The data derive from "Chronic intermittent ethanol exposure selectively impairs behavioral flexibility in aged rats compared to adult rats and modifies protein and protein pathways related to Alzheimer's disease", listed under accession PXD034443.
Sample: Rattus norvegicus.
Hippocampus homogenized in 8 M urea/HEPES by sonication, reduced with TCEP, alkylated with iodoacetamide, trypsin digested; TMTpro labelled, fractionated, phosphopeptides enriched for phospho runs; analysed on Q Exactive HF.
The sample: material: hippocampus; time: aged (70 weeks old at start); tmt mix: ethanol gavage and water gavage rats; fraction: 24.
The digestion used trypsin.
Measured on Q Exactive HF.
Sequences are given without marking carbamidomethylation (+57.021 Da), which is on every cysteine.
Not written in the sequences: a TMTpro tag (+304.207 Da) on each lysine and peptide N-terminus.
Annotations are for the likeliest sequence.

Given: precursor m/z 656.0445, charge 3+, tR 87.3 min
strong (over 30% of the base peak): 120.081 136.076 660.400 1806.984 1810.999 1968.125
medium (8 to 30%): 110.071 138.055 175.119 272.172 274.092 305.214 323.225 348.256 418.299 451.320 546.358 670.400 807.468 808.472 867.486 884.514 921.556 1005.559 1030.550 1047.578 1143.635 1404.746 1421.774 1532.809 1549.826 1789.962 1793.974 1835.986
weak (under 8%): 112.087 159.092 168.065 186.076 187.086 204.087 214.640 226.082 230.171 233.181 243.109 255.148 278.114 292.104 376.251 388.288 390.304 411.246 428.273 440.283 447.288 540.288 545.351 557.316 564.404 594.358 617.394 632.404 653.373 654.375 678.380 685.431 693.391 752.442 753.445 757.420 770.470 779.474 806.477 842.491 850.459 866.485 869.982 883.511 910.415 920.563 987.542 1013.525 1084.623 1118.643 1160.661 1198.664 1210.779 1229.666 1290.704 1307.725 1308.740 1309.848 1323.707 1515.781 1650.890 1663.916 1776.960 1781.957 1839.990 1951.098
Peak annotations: imm R-17 (112.087), imm F (120.081), imm Y (136.076), y1 (175.119), y3^2+ (214.640), y2-17 (255.148), y2 (272.172), tag ion (305.214), a1 (390.304), y3-17 (411.246), b1 (418.299), y3 (428.273), y4-17 (540.288), b2 (546.358), y4 (557.316), a3 (632.404), y5-17 (653.373), b3 (660.400), y5 (670.400), y6-17 (752.442), a4 (779.474), b4 (807.468), y7-17 (866.485), y7 (883.511)
Match: LQNFLYNVLERPR
Reliability: confident
Mods: only the fixed ones
Chemical formula: C84[13C]7H145N23[15N]2O23
Calculated mass: 1965.1121 Da
Mass error: -0.2 ppm
Intensity explained: 28%
Cleavages seen: 10 of 12
Neutral mass: 1965.112 Da
Residues the ladder does not order: L5-Y6, N7-V8